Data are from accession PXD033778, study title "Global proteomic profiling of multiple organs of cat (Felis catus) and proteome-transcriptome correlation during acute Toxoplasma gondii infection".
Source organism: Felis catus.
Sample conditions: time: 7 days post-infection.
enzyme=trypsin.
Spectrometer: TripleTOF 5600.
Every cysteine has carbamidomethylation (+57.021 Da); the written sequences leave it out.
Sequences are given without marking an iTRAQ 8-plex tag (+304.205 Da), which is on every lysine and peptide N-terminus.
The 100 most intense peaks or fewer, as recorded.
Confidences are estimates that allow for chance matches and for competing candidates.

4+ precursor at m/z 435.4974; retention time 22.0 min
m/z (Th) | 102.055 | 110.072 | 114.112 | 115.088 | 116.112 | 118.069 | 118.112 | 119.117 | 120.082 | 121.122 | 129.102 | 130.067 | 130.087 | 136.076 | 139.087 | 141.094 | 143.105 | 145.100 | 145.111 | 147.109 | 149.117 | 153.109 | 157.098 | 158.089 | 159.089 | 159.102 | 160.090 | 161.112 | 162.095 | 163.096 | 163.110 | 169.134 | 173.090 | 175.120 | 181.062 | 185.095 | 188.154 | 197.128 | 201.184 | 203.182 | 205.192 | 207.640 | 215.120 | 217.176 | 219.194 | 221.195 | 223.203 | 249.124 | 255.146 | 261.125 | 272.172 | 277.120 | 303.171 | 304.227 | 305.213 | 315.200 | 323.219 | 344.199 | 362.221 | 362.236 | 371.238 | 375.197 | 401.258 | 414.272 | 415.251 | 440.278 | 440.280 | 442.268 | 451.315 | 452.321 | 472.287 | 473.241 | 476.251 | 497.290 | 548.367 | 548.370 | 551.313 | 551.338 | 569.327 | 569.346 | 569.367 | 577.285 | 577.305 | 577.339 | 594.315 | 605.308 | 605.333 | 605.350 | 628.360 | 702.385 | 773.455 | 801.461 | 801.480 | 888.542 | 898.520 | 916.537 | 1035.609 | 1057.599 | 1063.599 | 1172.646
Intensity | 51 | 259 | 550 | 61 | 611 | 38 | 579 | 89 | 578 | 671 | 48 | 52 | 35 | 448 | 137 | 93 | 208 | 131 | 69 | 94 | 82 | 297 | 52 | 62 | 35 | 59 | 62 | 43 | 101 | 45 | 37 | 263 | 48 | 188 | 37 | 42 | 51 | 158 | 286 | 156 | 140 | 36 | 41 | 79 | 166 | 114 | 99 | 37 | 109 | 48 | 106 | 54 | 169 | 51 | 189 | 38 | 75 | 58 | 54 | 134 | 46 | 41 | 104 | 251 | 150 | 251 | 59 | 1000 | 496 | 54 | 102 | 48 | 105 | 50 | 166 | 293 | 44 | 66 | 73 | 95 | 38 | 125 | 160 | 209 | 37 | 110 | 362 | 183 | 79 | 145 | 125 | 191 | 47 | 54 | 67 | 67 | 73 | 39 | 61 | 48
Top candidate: HYPVFENPK - 0.99
PTMs: only the fixed ones
Molecular formula: C68[13C]14H123N19[15N]2O20
Precursor mass error: -3.4 ppm
Explained intensity: 47%
Backbone bonds with an ion: 6 of 8
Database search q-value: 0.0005
Measured neutral mass: 1737.960 Da
Order not fixed by the main ion series: F5-N7
Interpreted peaks: 451.315: y1+, 548.370: y2+, 442.268: b1+, 605.333: b2+, 303.171: b2++, 702.385: b3+, 801.461: b4+, 773.455: y4-H2O+, 414.272: a1+, 577.339: a2+, 473.241: int(PVFE), 102.055: imm(E), 110.072: imm(H), 136.076: imm(Y), 305.213: whole tag, 114.112: reporter, 116.112: reporter, 118.112: reporter, 119.117: reporter, 121.122: reporter, 452.321: y1+ isotope